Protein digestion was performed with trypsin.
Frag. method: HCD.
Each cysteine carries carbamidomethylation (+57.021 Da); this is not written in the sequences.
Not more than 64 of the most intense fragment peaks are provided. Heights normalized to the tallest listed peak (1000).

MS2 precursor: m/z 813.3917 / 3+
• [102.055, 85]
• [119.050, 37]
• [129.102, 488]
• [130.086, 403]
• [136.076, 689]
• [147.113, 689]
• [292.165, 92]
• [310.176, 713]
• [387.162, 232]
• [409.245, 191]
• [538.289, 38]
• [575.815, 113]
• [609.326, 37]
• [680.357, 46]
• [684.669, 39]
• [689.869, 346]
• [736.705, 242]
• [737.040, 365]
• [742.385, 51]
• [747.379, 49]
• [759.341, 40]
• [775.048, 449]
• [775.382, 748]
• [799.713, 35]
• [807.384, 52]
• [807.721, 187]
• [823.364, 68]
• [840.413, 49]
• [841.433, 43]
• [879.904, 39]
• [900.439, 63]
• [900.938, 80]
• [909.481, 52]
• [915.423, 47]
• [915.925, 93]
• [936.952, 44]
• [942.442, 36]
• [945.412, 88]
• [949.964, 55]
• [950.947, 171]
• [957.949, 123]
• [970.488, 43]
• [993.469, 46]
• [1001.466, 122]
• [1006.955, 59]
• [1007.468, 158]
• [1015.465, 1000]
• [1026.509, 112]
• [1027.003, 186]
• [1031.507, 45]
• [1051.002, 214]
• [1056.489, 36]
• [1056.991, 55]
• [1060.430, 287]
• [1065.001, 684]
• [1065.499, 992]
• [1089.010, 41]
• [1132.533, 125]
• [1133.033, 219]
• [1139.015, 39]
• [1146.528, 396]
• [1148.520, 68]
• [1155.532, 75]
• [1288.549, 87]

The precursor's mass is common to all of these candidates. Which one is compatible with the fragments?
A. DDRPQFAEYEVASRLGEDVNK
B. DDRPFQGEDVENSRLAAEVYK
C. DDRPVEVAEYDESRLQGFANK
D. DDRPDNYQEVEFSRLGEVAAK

B
Looking at matched b and y ions, we get 6 for A, 23 for B, 4 for C and 4 for D.

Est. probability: 99%
Fragment annotation: {"y1+": 147.113, "y2+": 310.176, "y3+": 409.245, "y4+": 538.289, "y5+": 609.326, "y6+": 680.357, "y10++": 575.815, "y12++": 689.869, "y13++": 747.379, "y15++": 840.413, "y18++": 1026.509, "y18+++": 684.669, "y19+++": 736.705, "y20+++": 775.048, "b3+": 387.162, "b6+": 759.341, "b8+": 945.412, "b9+": 1060.430, "b11+": 1288.549, "b14++": 823.364, "b15++": 879.904, "b16++": 915.423, "b17++": 950.947, "b18++": 1015.465, "b19++": 1065.001, "b20++": 1146.528, "y1-H2O+": 129.102, "y1-NH3+": 130.086, "y2-H2O+": 292.165, "b18-NH3++": 1006.955, "b19-NH3++": 1056.489, "precursor-H2O+++": 807.384, "precursor-NH3+++": 807.721, "imm E": 102.055, "imm Y": 136.076, "y19+++ isotope": 737.040, "y20+++ isotope": 775.382, "b16++ isotope": 915.925, "y18++ isotope": 1027.003, "b19-NH3++ isotope": 1056.991, "b19++ isotope": 1065.499}